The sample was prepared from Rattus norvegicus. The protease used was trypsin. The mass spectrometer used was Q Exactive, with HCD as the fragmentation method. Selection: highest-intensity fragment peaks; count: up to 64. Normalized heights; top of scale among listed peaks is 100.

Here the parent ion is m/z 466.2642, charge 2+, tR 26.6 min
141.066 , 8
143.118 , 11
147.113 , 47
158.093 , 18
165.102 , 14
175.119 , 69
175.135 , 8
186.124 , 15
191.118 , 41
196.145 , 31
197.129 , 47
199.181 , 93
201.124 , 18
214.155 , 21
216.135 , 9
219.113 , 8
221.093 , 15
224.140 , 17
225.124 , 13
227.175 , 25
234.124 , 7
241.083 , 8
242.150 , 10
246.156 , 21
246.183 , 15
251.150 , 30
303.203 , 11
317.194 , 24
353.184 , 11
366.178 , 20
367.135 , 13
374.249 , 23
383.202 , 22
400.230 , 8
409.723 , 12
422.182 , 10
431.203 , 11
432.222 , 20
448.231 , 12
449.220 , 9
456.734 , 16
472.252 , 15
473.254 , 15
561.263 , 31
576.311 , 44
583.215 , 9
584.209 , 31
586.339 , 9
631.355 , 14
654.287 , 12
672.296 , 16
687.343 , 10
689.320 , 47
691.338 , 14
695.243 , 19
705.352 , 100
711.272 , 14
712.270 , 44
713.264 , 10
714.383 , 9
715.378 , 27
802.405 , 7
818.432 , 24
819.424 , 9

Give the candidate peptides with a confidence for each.
LLESDKAR, very high

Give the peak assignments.
y(1)-NH3 at 158.093, y(1) at 175.119, a(2) at 199.181, b(2) at 227.175, y(2) at 246.156, y(6)(2+) at 353.184, y(3) at 374.249, y(7)(2+) at 409.723, y(4)-NH3 at 472.252, y(5) at 576.311, y(6)-H2O at 687.343, y(6) at 705.352, y(7) at 818.432

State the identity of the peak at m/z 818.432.
Identity of m/z 818.432: y(7) - the last 7 residues (LESDKAR), charge 1+.

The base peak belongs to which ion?
The peak at m/z 705.352 is assigned to y(6), which represents the last 6 residues (ESDKAR), charge 1+.

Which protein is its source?
3-ketoacyl-CoA thiolase A, peroxisomal (Acaa1a, P21775), residues 178 to 185.

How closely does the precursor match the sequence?
From the calculated m/z, 466.2640, an error of +0.4 ppm follows.